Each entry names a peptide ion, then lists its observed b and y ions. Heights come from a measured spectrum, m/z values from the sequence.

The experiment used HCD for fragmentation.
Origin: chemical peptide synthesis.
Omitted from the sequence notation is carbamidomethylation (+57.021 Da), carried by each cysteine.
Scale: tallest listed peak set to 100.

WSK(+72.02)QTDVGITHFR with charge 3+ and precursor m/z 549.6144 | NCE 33
175.1190 (12) y1+
230.1268 (7) y3++
274.1186 (6) b2+
280.6506 (15) y4++
301.6503 (1) b4++
322.1874 (19) y2+
337.1927 (4) y5++
352.1741 (1) b5++
365.7034 (17) y6++
409.6876 (1) b6++
415.2376 (14) y7++
459.2463 (30) y3+
472.7511 (3) y8++
474.2347 (8) b3+
523.2749 (6) y9++
544.2745 (2) b9++
560.2939 (82) y4+
587.3042 (5) y10++
602.2933 (6) b4+
673.3780 (18) y5+
687.3622 (7) y11++
730.3995 (100) y6+
730.8782 (7) y12++
818.3679 (11) b6+
829.4679 (26) y7+
917.4363 (1) b7+
944.4948 (20) y8+
974.4578 (2) b8+
1045.5425 (27) y9+
1173.6011 (14) y10+

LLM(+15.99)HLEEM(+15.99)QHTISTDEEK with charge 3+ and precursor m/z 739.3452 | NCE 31
147.1128 (100) y1+
227.1754 (30) b2+
276.1554 (42) y2+
374.2108 (30) b3+
405.1980 (13) y3+
411.1980 (18) y7++
441.7231 (4) b7++
511.2697 (13) b4+
520.2249 (27) y4+
530.2513 (32) y9++
594.2806 (7) y10++
621.2726 (13) y5+
647.7996 (11) b10++
698.3234 (11) b11++
708.3046 (53) y6+
732.3196 (11) y12++
753.3964 (5) b6+
754.8654 (13) b12++
796.8409 (72) y13++
821.3887 (64) y7+
853.3829 (32) y14++
906.4188 (9) b15++
921.9124 (82) y15++
922.4364 (55) y8+
970.9401 (22) b16++
995.4301 (28) y16++
1029.4744 (21) b8+
1035.4613 (12) b17++
1059.4952 (6) y9+
1294.5918 (7) b10+
1592.6744 (6) y13+

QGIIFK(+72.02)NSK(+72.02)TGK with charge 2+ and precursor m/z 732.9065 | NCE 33
147.1128 (18) y1+
186.0873 (39) b2+
204.1343 (13) y2+
299.1714 (72) b3+
305.1819 (25) y3+
412.2554 (5) b4+
505.2980 (12) y4+
527.2824 (6) y8++
592.3301 (15) y5+
706.3730 (45) y6+
906.4891 (59) y7+
1053.5575 (100) y8+
1166.6416 (61) y9+
1279.7256 (8) y10+
1336.7471 (7) y11+

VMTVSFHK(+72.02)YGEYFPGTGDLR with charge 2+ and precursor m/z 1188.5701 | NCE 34
175.1190 (25) y1+
231.1162 (13) b2+
288.2030 (100) y2+
332.1638 (23) b3+
460.2514 (3) y4+
561.2991 (4) y5+
618.3206 (8) y6+
715.3734 (57) y7+
802.3916 (20) b7+
856.4073 (9) y14++
862.4418 (18) y8+
973.4576 (6) y16++
1002.5077 (16) b8+
1022.9918 (4) y17++
1025.5051 (25) y9+
1073.5156 (5) y18++
1154.5476 (6) y10+
1165.5710 (10) b9+
1211.5691 (50) y11+
1222.5925 (6) b10+
1351.6351 (9) b11+
1374.6324 (70) y12+
1514.6985 (7) b12+
1574.7485 (42) y13+
1661.7668 (6) b13+
1711.8075 (21) y14+
1858.8759 (5) y15+
1945.9080 (10) y16+

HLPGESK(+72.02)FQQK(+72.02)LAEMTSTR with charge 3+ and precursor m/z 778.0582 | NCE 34
175.1190 (100) y1+
251.1503 (56) b2+
363.1987 (8) y3+
464.2463 (17) y4+
534.2671 (11) b5+
595.2868 (22) y5+
724.3294 (13) y6+
795.3665 (44) y7+
908.4506 (32) y8+
1108.5667 (17) y9+

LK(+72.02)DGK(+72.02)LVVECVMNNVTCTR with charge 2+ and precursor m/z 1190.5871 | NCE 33
175.1190 (55) y1+
276.1666 (21) y2+
314.2074 (100) b2+
429.2344 (56) b3+
486.2558 (76) b4+
686.3719 (55) b5+
799.4560 (24) b6+
898.5244 (17) b7+
2066.9668 (15) y17+

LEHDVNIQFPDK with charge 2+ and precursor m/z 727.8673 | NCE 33
147.1128 (25) y1+
243.1339 (6) b2+
262.1397 (17) y2+
359.1925 (100) y3+
380.1928 (18) b3+
411.2112 (2) b7++
495.2198 (23) b4+
506.2609 (37) y4+
594.2882 (14) b5+
606.8040 (65) y10++
634.3195 (10) y5+
671.3253 (5) y11++
708.3311 (19) b6+
747.4036 (7) y6+
821.4152 (16) b7+
861.4465 (20) y7+
949.4738 (14) b8+
960.5149 (23) y8+
1075.5419 (41) y9+
1096.5422 (9) b9+
1212.6007 (10) y10+
1308.6219 (2) b11+

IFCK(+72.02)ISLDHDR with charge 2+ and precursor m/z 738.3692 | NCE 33
175.1190 (45) y1+
261.1598 (25) b2+
290.1459 (8) y2+
427.2048 (52) y3+
528.2776 (7) y8++
542.2318 (21) y4+
655.3158 (15) y5+
742.3478 (100) y6+
855.4319 (84) y7+
1055.5480 (40) y8+

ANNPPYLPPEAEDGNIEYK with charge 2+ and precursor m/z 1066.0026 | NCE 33
147.1128 (9) y1+
186.0873 (10) b2+
397.1830 (30) b4+
681.3146 (14) y12++
723.3672 (16) y6+
838.3941 (13) y7+
1167.5165 (13) y10+
1361.6219 (100) y12+

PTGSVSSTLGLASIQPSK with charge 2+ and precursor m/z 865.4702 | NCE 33
147.1128 (19) y1+
199.1077 (22) b2+
234.1448 (16) y2+
256.1292 (12) b3+
331.1976 (100) y3+
343.1612 (34) b4+
442.2296 (40) b5+
459.2562 (16) y4+
529.2617 (16) b6+
572.3402 (7) y5+
659.3723 (19) y6+
730.4094 (17) y7+
843.4935 (6) y8+
887.4469 (7) b10+
900.5149 (40) y9+
1013.5990 (14) y10+
1114.6466 (10) y11+
1201.6787 (18) y12+
1288.7107 (41) y13+
1387.7792 (6) y14+
1531.8326 (9) y16+

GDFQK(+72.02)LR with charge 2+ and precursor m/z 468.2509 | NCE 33
173.0557 (39) b2+
175.1190 (33) y1+
288.2030 (2) y2+
320.1241 (13) b3+
448.1827 (5) b4+
488.3191 (78) y3+
616.3777 (100) y4+
878.4730 (2) y6+

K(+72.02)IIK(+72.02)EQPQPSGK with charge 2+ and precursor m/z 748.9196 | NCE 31
147.1128 (20) y1+
204.1343 (19) y2+
291.1663 (8) y3+
314.2074 (90) b2+
388.2191 (100) y4+
427.2915 (30) b3+
491.2844 (2) b7++
516.2776 (3) y5+
535.7775 (4) y9++
555.3137 (1) b8++
592.3195 (11) y10++
613.3304 (74) y6+
627.4076 (6) b4+
647.3561 (1) b10++
741.3890 (4) y7+
756.4502 (5) b5+
870.4316 (34) y8+
884.5088 (1) b6+
1070.5476 (35) y9+
1183.6317 (64) y10+
1296.7158 (2) y11+